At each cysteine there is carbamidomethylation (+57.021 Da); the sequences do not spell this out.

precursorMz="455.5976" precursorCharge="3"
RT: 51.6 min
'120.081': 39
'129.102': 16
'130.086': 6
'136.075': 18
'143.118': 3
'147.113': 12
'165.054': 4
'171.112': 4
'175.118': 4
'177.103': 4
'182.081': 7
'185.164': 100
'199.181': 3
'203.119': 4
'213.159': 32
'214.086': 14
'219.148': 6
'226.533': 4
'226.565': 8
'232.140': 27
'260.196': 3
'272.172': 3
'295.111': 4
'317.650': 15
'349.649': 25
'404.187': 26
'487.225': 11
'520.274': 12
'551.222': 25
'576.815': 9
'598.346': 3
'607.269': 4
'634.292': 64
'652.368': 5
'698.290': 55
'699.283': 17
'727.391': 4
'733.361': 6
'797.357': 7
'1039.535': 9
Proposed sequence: IVIGSDKSGFTLK, probability 0.90
Chemical formula: C62H105N15O19; Calculated mass: 1363.7711 Da; Bond coverage: 5 of 12; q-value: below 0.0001; Organism: Fervidobacterium pennivorans
Matched peaks:
'120.081': 39 <imm. F>
'129.102': 16 <y1-H2O+>
'130.086': 6 <y1-NH3+>
'136.075': 18 <unassigned>
'143.118': 3 <unassigned>
'147.113': 12 <y1+>
'165.054': 4 <unassigned>
'171.112': 4 <unassigned>
'175.118': 4 <unassigned>
'177.103': 4 <unassigned>
'182.081': 7 <unassigned>
'185.164': 100 <a2+>
'199.181': 3 <unassigned>
'203.119': 4 <unassigned>
'213.159': 32 <b2+>
'214.086': 14 <unassigned>
'219.148': 6 <unassigned>
'226.533': 4 <unassigned>
'226.565': 8 <unassigned>
'232.140': 27 <unassigned>
'260.196': 3 <y2+>
'272.172': 3 <unassigned>
'295.111': 4 <unassigned>
'317.650': 15 <unassigned>
'349.649': 25 <unassigned>
'404.187': 26 <unassigned>
'487.225': 11 <unassigned>
'520.274': 12 <y10++>
'551.222': 25 <unassigned>
'576.815': 9 <y11++>
'598.346': 3 <unassigned>
'607.269': 4 <unassigned>
'634.292': 64 <unassigned>
'652.368': 5 <y6+>
'698.290': 55 <unassigned>
'699.283': 17 <unassigned>
'727.391': 4 <unassigned>
'733.361': 6 <unassigned>
'797.357': 7 <unassigned>
'1039.535': 9 <y10+>
Likely also present: LVFM(ox)GDGR (2+, m/z 455.73): y1+ 175.12, y2+ 232.14, y4+ 404.19, y5+ 551.22, y6+ 698.29, y7+ 797.36

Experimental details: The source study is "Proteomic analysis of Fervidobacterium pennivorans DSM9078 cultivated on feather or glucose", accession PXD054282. organism=Fervidobacterium pennivorans DSM 9078. Recorded for this sample: strain: DSM 9078; genome: CP003260. Cleaved with trypsin. The instrument used was Orbitrap Exploris 480.